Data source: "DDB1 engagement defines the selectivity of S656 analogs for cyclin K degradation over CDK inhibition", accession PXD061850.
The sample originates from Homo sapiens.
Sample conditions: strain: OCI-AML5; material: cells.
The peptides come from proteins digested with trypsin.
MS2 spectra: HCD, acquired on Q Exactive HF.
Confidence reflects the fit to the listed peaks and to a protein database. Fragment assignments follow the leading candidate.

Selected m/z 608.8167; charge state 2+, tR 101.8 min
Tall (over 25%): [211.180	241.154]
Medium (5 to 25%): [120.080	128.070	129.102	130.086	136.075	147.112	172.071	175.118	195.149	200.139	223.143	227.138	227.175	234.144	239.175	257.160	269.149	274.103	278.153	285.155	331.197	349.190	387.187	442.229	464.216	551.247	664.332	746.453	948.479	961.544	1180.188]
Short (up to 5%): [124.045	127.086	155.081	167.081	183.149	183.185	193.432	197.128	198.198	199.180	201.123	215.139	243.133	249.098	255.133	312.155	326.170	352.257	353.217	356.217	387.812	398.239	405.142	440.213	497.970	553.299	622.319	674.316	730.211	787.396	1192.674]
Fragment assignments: a1 (128.070) | y1-18 (129.102) | y1-17 (130.086) | y1 (147.112) | internal GN (172.071) | internal II-28 (199.180) | internal IS (201.123) | internal II (227.175) | a2 (241.154) | b2 (269.149) | internal SDA (274.103) | y2 (278.153) | internal IGN (285.155) | b3 (326.170) | y3 (349.190) | internal ISDA (387.187) | internal IGNI (398.239) | internal SDAM (405.142) | b4 (440.213) | y4 (464.216) | y5 (551.247) | b5 (553.299) | y6 (664.332) | y9 (948.479)
Best hit: (+26.02)-EIGNIISDAMK, probability 90%
Error: +1.6 ppm; Protein match: 60 kDa heat shock protein, mitochondrial (HSPD1, P10809); Residues: 181-191; Protein's organism: Homo sapiens; Observed mass: 1215.619 Da; Order not fixed by the main ion series: E1-I2